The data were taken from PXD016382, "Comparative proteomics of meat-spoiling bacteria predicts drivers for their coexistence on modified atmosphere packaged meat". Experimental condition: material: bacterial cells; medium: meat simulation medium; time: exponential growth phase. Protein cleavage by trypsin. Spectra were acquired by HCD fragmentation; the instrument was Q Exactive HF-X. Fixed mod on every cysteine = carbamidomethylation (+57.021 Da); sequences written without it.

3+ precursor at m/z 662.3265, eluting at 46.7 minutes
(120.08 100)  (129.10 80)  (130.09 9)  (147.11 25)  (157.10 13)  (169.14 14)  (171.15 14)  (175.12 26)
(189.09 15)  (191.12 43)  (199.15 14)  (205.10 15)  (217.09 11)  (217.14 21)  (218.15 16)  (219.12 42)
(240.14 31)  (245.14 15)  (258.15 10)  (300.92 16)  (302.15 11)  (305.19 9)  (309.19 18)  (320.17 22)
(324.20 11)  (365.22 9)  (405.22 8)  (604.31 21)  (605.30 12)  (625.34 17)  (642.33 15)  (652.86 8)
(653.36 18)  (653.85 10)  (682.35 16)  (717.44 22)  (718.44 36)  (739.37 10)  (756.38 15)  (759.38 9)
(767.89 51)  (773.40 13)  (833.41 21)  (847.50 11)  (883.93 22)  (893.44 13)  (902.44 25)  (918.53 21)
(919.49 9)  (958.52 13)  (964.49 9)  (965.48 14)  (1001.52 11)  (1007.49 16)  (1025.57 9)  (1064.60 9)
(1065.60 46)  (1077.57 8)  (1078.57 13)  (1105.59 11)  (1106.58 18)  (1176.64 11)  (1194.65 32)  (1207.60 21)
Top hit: FATMGNGVSLNHMYSVTR
Conf.: 99%
Other contenders: none close
Modifications: none
Formula: C85H133N25O26S2
Monoisotopic mass: 1983.9295 Da
Error: +14.2 ppm
Share of listed intensity explained: 38%
Measured neutral mass: 1983.958 Da
Peptide ends: one end was not made by the enzyme
Peaks accounted for: 120.08 is immonium F; 767.89 is y14^2; 191.12 is a2; 219.12 is b2; 175.12 is y1; 320.17 is b3; 883.93 is y16^2; 604.31 is y10^2; 833.41 is y15^2; 1207.60 is y10; 625.34 is y5; 682.35 is y12^2; 1007.49 is y8; 756.38 is y6; 893.44 is y7; 302.15 is b3-18; 739.37 is y13^2; 759.38 is y14-17^2